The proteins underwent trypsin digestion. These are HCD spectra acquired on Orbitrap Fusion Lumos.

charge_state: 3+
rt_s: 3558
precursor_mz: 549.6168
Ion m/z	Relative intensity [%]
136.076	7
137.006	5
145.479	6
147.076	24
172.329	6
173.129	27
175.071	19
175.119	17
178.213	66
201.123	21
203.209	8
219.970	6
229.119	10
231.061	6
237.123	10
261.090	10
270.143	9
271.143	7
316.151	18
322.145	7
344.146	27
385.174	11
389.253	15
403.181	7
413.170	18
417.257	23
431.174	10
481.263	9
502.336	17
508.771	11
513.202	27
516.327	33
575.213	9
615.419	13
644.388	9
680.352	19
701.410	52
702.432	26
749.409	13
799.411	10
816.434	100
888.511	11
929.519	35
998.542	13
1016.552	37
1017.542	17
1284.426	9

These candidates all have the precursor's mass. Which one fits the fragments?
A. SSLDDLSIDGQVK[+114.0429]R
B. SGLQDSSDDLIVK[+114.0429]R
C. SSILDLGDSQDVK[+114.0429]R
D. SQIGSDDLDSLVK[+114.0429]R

Which one? A, SSLDDLSIDGQVK[+114.0429]R.

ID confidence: almost certain
Assigned peaks:
816.434  y6
701.410  y5
1016.552  y8
929.519  y7
516.327  y3
344.146  int. LDD
173.129  int. SL-CO
147.076  a2
417.257  y2
201.123  int. SL
680.352  y11++
175.071  b2
316.151  int. SLD
175.119  y1
998.542  y8-H2O
508.771  y8++
385.174  b4-H2O
799.411  y6-NH3
229.119  int. LD
270.143  b3-H2O
644.388  y4
403.181  b4
231.061  int. DD